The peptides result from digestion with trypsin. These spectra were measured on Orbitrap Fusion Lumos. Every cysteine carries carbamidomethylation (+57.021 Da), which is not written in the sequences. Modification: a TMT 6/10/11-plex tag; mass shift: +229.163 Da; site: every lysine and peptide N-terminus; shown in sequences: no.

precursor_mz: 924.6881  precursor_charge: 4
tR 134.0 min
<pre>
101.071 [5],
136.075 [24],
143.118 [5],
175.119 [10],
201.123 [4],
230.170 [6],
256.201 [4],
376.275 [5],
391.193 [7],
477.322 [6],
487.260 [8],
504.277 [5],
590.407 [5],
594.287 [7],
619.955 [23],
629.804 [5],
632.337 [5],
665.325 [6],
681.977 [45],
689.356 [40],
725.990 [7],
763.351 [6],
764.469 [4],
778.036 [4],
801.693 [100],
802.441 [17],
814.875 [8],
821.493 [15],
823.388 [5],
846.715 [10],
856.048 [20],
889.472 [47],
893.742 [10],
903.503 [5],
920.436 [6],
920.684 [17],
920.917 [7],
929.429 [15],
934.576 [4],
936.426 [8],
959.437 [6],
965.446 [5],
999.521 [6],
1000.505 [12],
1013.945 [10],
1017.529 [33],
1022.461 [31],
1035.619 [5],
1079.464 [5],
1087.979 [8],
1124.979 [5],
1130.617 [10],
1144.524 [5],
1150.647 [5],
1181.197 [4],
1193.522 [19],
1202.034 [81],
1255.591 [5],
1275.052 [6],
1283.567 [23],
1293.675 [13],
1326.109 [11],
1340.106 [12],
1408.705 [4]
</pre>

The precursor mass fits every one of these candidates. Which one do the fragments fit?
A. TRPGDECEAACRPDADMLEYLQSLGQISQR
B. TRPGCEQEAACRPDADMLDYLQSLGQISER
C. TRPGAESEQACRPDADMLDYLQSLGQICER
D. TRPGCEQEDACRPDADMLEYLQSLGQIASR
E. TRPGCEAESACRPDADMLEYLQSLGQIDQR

B, which is TRPGCEQEAACRPDADMLDYLQSLGQISER. Matched ions (b and y): 3 for A, 30 for B, 3 for C, 3 for D and 1 for E.

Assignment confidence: confident, 99%
Fragment annotation:
- y1, 175.119
- y3, 391.193
- y4, 504.277
- y5, 632.337
- y6, 689.356
- y7, 802.441
- y8, 889.472
- y9, 1017.529
- y10, 1130.617
- y11, 1293.675
- y12, 1408.705
- b8²⁺, 594.287
- b9²⁺, 629.804
- b10²⁺, 665.325
- b12²⁺, 823.388
- b14²⁺, 929.429
- b14³⁺, 619.955
- b16²⁺, 1022.461
- b16³⁺, 681.977
- b17²⁺, 1087.979
- b18²⁺, 1144.524
- b18³⁺, 763.351
- b19²⁺, 1202.034
- b19³⁺, 801.693
- b20²⁺, 1283.567
- b20³⁺, 856.048
- b21²⁺, 1340.106
- b21³⁺, 893.742
- b22³⁺, 936.426
- b23³⁺, 965.446
- y9-H2O, 999.521
- y9-NH3, 1000.505
- b12-NH3²⁺, 814.875
- b14-NH3²⁺, 920.917
- b16-NH3²⁺, 1013.945
- b17-NH3²⁺, 1079.464
- b19-NH3²⁺, 1193.522
- b20-NH3²⁺, 1275.052
- precursor-NH3⁴⁺, 920.436
- internal SL, 201.123
- Q immonium, 101.071
- Y immonium, 136.075
- tag ion, 230.170
- precursor-NH3⁴⁺ M+1, 920.684